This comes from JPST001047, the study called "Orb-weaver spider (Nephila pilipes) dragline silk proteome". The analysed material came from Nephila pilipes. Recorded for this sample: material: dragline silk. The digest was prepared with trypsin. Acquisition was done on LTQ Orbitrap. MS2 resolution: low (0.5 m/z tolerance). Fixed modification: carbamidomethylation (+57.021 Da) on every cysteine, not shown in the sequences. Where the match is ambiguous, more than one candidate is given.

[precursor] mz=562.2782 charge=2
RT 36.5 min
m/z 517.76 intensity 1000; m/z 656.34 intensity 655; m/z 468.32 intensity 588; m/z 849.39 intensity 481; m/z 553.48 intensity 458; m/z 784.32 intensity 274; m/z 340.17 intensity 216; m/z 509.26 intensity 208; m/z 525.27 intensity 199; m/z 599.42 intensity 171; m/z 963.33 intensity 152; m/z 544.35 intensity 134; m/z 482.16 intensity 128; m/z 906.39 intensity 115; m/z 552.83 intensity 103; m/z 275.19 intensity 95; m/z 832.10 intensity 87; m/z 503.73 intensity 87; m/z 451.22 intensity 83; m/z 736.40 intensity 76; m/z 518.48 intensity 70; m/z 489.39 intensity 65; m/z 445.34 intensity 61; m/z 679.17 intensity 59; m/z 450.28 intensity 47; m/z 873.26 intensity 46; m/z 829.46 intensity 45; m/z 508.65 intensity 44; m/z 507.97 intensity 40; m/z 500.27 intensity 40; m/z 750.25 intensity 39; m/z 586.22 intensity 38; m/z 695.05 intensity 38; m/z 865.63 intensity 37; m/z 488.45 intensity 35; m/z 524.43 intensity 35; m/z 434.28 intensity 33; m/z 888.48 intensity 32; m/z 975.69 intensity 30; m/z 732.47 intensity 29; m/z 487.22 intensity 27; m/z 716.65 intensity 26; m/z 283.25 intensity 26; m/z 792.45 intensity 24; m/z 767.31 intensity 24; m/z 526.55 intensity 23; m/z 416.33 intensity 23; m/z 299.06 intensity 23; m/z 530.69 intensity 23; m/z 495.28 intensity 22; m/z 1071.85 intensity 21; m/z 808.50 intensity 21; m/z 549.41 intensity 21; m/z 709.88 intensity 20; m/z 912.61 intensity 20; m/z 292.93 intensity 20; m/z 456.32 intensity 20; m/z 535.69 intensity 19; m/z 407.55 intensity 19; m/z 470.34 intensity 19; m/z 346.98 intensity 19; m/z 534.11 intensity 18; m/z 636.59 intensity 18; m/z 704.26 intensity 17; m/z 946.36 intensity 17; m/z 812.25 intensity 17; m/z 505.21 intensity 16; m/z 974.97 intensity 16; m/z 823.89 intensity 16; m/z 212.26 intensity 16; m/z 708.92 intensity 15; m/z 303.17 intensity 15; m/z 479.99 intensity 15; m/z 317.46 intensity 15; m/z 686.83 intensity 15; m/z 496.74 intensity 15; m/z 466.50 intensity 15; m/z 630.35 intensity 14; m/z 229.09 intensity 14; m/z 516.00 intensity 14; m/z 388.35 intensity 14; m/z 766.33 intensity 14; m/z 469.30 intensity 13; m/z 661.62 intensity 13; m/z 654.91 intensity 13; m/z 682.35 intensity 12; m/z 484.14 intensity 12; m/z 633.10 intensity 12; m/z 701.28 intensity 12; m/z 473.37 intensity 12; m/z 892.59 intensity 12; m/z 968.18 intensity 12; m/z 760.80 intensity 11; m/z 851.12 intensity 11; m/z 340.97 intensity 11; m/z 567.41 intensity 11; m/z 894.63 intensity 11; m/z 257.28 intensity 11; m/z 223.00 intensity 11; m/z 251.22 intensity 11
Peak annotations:
275.19,y4
445.34,y6
599.42,y8
656.34,y9
784.32,y10
340.17,b4
468.32,b5
525.27,b6
679.17,b8
736.40,b9
849.39,b10
906.39,b11
963.33,b12
767.31,y10-NH3
450.28,b5-H2O
451.22,b5-NH3
888.48,b11-H2O
553.48,precursor-H2O 2+
469.30,b5 isotope
Best hit: GPGQQGPGGLGGAA
Reliability: very high, 99%
Alternatives: none
Modifications: none; Formula: C46H74N16O17; Bond coverage: 8 of 13; Peptide ends: one end was not made by the enzyme